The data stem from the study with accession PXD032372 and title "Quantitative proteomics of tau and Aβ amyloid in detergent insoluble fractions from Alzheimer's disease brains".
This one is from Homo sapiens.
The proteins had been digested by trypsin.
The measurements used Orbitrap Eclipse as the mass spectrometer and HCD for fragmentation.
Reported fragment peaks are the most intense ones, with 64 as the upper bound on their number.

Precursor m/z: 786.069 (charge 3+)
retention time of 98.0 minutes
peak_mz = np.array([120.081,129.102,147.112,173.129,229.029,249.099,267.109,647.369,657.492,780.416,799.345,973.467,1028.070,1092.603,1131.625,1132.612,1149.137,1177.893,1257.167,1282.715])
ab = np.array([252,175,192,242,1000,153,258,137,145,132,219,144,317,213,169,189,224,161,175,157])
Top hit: EHEQFQLAIESLFHATSLQK - 90%
Modified residues: none
Chemical formula: C106H162N28O33
Monoisotopic mass: 2355.1859 Da
Backbone bonds with an ion: 5 of 19
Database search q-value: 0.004
Protein match: Kalirin (KALRN, O60229)
Location: 932-951
Order not shown by the fragments: E1-H2, E3-Q6, L7-E10, S11-H14, A15-Q19
What each peak is:
147.11 → y(1)
647.37 → y(6)
1131.63 → y(10)
267.11 → b(2)
799.35 → b(6)
129.10 → y(1)-H2O
249.10 → b(2)-H2O
120.08 → imm F